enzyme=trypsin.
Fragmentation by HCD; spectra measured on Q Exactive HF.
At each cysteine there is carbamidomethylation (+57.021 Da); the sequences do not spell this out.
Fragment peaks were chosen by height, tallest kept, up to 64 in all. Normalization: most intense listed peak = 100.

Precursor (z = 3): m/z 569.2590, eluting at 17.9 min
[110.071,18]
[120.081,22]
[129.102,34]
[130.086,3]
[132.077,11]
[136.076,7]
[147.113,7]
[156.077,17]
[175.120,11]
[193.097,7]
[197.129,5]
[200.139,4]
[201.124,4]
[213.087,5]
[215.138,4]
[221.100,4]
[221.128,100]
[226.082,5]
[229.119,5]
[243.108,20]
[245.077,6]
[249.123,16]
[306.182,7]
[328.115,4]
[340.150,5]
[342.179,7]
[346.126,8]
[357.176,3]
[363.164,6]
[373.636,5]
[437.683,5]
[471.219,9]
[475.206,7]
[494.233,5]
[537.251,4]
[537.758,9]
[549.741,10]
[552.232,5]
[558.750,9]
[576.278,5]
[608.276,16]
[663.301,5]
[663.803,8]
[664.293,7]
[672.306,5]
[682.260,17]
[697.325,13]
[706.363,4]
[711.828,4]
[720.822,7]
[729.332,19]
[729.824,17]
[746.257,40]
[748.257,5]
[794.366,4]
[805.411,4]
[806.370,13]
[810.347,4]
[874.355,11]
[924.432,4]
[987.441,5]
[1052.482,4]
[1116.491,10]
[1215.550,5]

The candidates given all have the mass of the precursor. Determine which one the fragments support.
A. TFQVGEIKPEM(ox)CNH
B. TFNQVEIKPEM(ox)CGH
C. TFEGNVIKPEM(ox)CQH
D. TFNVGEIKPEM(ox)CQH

Final answer: B, TFNQVEIKPEM(ox)CGH.

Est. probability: 98%
Fragment ions: 110.071: imm(H) | 120.081: imm(F) | 156.077: y1+ | 201.124: VE-CO internal | 221.128: a2+ | 229.119: VE internal | 243.108: NQ internal | 249.123: b2+ | 342.179: NQV internal | 357.176: QVE internal | 363.164: b3+ | 373.636: y6++ | 437.683: y7++ | 471.219: NQVE internal | 494.233: y8++ | 549.741: y9-H2O++ | 558.750: y9++ | 576.278: y10-CH4SO++ | 608.276: y10++ | 663.301: y11-H2O++ | 663.803: y11-NH3++ | 672.306: y11++ | 682.260: y6-CH4SO+ | 720.822: y12-NH3++ | 729.332: y12++ | 746.257: y6+ | 874.355: y7+ | 987.441: y8+ | 1052.482: y9-CH4SO+ | 1116.491: y9+ | 1215.550: y10+